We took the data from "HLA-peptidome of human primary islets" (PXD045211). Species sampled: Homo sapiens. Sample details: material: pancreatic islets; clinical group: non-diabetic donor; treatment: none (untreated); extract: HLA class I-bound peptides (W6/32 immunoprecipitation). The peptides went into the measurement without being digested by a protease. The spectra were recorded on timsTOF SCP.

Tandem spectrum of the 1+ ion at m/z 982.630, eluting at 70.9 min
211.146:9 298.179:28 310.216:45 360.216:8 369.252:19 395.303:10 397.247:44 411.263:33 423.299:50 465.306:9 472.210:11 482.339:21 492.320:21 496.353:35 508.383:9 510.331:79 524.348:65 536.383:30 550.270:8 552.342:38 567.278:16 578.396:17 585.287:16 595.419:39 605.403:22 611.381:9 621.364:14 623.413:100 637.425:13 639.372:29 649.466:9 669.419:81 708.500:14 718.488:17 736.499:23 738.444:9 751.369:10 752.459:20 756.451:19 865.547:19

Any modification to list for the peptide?
None.

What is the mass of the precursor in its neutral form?
Multiplying (m/z − 1.00728) by 1 gives a neutral mass of 981.623 Da.

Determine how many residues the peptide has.
9 amino acid residues.

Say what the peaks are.
623.413 b6 | 669.419 y6 | 524.348 b5 | 423.299 internal-PLVL | 310.216 internal-PLV | 397.247 internal-SPLV | 595.419 a6 | 552.342 internal-PLVLE | 496.353 a5 | 411.263 b4 | 298.179 internal-LSP | 736.499 b7 | 605.403 b6-H2O | 756.451 y7 | 865.547 b8 | 718.488 b7-H2O | 708.500 a7 | 738.444 y7-H2O | 360.216 y3

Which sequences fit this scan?
  LLSPLVLEV: 99%

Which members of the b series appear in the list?
b4, b5, b6, b7 and b8.